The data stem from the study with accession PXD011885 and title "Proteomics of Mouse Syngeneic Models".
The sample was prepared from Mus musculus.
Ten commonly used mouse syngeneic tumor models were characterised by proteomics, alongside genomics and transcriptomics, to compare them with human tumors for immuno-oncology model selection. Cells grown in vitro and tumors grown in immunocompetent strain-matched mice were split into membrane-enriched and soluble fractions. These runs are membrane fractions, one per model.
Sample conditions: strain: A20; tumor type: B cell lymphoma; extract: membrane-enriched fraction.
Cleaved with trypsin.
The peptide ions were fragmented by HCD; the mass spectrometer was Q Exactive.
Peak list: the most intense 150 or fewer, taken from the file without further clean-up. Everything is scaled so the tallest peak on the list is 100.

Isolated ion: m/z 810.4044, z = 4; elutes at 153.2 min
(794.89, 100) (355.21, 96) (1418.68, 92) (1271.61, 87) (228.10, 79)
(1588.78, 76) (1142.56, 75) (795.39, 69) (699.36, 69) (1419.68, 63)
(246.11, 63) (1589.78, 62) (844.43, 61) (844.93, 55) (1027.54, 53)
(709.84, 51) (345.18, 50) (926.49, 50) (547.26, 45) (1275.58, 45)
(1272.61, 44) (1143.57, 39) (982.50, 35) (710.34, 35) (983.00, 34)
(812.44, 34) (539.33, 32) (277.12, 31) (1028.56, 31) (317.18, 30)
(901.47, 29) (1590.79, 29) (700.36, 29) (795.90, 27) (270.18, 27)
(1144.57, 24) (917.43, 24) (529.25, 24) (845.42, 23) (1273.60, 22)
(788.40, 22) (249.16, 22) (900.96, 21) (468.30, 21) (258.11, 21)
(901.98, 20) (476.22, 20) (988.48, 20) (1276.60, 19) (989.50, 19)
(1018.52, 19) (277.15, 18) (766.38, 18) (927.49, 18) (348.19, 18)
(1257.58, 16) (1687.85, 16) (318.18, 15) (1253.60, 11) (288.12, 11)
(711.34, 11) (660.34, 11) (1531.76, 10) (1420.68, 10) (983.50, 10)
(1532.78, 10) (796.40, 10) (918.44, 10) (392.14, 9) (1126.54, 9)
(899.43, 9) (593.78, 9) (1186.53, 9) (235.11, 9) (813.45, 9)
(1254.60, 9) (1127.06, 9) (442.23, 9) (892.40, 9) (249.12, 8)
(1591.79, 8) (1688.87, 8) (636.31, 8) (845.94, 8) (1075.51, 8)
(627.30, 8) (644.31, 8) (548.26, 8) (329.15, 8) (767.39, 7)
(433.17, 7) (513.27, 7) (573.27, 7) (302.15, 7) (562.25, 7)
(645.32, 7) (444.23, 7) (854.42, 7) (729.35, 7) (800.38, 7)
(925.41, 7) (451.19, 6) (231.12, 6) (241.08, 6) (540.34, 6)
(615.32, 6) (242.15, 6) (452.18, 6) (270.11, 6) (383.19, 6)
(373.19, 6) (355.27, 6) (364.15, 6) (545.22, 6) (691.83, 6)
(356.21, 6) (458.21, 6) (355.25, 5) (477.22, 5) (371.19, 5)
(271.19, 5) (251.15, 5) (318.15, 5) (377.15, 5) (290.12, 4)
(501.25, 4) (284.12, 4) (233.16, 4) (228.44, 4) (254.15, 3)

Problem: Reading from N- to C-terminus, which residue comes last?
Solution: K, that is, lysine.

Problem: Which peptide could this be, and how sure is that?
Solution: SSAVMALQEASEAYLVGLFEDTNLC(+57.02)AIHAK (confidence 99%)

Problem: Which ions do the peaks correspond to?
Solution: {"794.89": "y14++", "355.21": "y3", "1418.68": "y12", "1271.61": "y11", "228.10": "b3-H2O", "1588.78": "y14", "1142.56": "y10", "795.39": "y14++ isotope", "699.36": "y6", "1419.68": "y12 isotope", "246.11": "b3", "1589.78": "y14 isotope", "844.43": "y15++", "844.93": "y15++ isotope", "1027.54": "y9", "709.84": "y12++", "345.18": "b4", "926.49": "y8", "547.26": "b6", "1275.58": "b13", "1272.61": "y11 isotope", "1143.57": "y10 isotope", "982.50": "y17++", "710.34": "y12++ isotope", "983.00": "y17++ isotope", "812.44": "y7", "539.33": "y5", "277.12": "internal-FE", "317.18": "a4", "901.47": "y16++ isotope", "1590.79": "y14 2nd isotope", "700.36": "y6 isotope", "795.90": "y14++ 2nd isotope", "270.18": "internal-LVG", "917.43": "b9", "529.25": "b6-H2O", "845.42": "y15++ 2nd isotope", "1273.60": "y11 2nd isotope", "788.40": "b8", "249.16": "internal-YL-CO", "900.96": "y16++", "468.30": "y4", "258.11": "internal-QE", "476.22": "b5", "988.48": "b10", "277.15": "internal-YL", "766.38": "y13++", "927.49": "y8 isotope", "348.19": "internal-AYL", "1257.58": "b13-H2O", "1687.85": "y15", "318.18": "internal-GLF", "1253.60": "y11-H2O", "288.12": "internal-EAS", "660.34": "b7", "1531.76": "y13", "1420.68": "y12 2nd isotope", "983.50": "y17++ 2nd isotope", "796.40": "y14++ 3rd isotope", "392.14": "internal-FED", "899.43": "b9-H2O", "1186.53": "b12-H2O", "235.11": "internal-AY", "813.45": "y7 isotope", "1254.60": "y11-H2O isotope", "249.12": "internal-FE-CO", "1591.79": "y14 3rd isotope", "636.31": "y11++", "1075.51": "b11", "627.30": "y11-H2O++", "548.26": "b6 isotope", "329.15": "internal-QEA", "302.15": "internal-AVM", "444.23": "internal-MALQ", "451.19": "internal-SEAY", "231.12": "internal-VM", "540.34": "y5 isotope", "242.15": "internal-LQ", "270.11": "internal-EAS-H2O", "373.19": "internal-AVMA", "364.15": "internal-EAY", "356.21": "y3 isotope", "458.21": "b5-H2O", "477.22": "b5 isotope", "271.19": "internal-LVG isotope", "251.15": "internal-IH"}

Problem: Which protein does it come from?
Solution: Histone H3.2 (H3c2, P84228), residues 87 to 116 (shared; other genes: 2).

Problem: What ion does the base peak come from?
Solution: The m/z 794.89 peak is y14++, meaning the last 14 residues (GLFEDTNLCAIHAK), charge 2+.

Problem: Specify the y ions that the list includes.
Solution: y3, y4, y5, y6, y7, y8, y9, y10, y11, y12, y13, y14, y15, y16 and y17.